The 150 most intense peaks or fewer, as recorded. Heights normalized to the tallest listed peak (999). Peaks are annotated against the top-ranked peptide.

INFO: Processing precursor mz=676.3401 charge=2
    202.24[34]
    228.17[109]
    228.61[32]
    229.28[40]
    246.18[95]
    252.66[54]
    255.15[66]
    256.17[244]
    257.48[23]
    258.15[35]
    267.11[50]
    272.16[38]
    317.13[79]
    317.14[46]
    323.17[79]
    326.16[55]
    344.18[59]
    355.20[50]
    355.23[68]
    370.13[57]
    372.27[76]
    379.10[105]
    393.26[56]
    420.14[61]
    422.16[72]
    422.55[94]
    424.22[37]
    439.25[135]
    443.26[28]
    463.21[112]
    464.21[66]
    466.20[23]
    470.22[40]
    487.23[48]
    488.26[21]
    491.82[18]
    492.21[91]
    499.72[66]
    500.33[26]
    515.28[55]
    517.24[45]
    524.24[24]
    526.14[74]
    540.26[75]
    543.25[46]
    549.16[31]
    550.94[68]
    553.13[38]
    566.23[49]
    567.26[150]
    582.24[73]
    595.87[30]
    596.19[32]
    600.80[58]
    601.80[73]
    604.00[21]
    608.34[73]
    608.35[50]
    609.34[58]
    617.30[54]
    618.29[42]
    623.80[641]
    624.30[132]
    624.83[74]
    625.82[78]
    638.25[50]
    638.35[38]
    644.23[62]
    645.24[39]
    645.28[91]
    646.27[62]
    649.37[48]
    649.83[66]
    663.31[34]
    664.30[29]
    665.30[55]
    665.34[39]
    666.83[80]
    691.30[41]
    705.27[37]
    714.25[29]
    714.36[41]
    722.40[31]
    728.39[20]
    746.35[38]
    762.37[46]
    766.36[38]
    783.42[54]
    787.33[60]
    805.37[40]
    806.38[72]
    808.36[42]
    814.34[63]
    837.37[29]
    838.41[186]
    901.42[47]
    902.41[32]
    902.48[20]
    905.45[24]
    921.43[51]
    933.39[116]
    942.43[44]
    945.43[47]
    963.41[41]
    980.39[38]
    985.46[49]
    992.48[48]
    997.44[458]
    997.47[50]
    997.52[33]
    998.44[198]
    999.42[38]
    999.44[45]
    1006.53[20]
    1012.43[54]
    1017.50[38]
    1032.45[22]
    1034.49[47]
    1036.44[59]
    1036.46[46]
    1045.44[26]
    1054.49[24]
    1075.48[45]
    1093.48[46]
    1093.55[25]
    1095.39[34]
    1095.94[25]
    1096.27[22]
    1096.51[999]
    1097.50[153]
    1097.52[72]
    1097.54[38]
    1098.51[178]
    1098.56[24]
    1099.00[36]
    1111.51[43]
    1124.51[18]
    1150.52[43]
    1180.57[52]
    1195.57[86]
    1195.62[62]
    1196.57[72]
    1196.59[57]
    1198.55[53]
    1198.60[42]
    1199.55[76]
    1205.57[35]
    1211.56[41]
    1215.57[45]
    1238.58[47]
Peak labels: a2 (228.17) | y2 (246.18) | b2 (256.17) | b3 (355.23) | y3 (393.26) | y6 (608.34) | y6 13C (609.34) | b8 (902.41) | y9-NH3 (980.39) | y9 (997.44) | y9 13C (998.44) | y10 (1096.51) | y10 13C (1097.52) | y11 (1195.57) | y11 13C (1196.57) | b11 (1205.57)
Likeliest peptide: (+57.02)-VVVC(+57.02)DNGTGFVK
Assignment confidence: 85%
Modified residues: carbamidomethylation on the N-terminus and carbamidomethylation on C4
Elemental formula: C58H94N16O19S
Precursor error: +4.0 ppm
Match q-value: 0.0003
Organism: Homo sapiens
Precursor neutral mass: 1350.666 Da

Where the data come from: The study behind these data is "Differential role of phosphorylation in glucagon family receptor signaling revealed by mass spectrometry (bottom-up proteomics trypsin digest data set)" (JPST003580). The sample was obtained from Homo sapiens. Sample details: strain: FreeStyle 293-F; material: cells; treatment: glucagon (1-29); dose: 1 µM; time: 10 min. Proteins were cut into peptides with trypsin.